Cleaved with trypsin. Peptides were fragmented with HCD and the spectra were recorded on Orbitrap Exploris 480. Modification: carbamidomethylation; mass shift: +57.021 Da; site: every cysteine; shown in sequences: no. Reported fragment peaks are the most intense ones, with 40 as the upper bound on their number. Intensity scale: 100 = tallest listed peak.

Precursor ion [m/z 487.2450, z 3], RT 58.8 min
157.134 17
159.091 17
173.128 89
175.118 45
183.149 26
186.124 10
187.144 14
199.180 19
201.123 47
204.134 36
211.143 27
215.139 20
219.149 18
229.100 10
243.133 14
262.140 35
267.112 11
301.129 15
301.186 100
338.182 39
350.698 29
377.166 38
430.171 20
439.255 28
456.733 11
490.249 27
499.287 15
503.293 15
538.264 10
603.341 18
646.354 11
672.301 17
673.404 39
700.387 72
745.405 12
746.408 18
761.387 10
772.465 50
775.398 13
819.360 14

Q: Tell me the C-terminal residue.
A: Lysine, i.e. K.

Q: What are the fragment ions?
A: y2 at 204.134, y3 at 301.186, y5 at 499.287, y6 at 646.354, y7 at 775.398, y8²⁺ at 456.733, y9²⁺ at 538.264, y2-H2O at 186.124

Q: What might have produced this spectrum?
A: AALEYHEFPTPGK (confidence 0.99)